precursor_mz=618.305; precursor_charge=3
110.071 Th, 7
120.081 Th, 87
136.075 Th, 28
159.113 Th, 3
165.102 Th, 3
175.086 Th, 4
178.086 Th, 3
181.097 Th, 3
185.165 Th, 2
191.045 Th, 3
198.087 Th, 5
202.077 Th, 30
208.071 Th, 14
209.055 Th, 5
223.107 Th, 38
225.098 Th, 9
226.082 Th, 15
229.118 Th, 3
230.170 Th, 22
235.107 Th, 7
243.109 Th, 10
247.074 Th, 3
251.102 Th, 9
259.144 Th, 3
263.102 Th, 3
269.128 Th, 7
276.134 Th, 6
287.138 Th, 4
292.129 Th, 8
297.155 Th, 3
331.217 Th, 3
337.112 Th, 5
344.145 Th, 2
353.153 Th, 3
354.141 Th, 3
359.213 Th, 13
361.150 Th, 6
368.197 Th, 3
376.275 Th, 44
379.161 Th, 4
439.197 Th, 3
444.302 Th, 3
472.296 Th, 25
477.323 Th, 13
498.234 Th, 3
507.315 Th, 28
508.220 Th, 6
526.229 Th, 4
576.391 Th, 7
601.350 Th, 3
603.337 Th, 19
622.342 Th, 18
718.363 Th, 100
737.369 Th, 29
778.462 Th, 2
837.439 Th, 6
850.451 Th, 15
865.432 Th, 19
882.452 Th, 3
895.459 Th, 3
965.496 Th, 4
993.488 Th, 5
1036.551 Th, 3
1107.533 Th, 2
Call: SYAGFYQSVIDDMK[TMT6plex] [confident]
Elemental formula: C81[13C]4H126N17[15N]O26S; Monoisotopic mass: 1851.8916 Da; Share of listed intensity explained: 50%; Cleavages seen: 9 of 13; Neutral mass: 1851.893 Da
Interpreted peaks:
immonium F 120.081
immonium Y 136.075
a2 223.107
internal ID 229.118
intact tag 230.170
internal YA 235.107
internal DM 247.074
b2 251.102
internal AGF 276.134
internal YQ 292.129
internal IDD 344.145
b4-H2O 361.150
y1 376.275
b4 379.161
internal FYQ 439.197
a5 498.234
y2 507.315
b5-H2O 508.220
b5 526.229
y3 622.342
y4 737.369
y5 850.451
y7 1036.551

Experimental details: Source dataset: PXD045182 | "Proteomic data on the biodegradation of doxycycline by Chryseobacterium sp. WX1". Taxon: Chryseobacterium sp. P567. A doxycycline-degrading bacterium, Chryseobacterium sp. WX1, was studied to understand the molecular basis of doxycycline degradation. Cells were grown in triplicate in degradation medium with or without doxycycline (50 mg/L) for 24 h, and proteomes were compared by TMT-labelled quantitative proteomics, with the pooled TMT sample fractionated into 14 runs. The sample: strain: WX1; material: cells; time: 24 h; medium: doxycycline degradation medium. The digestion used trypsin. Setup: Orbitrap Exploris 480, HCD.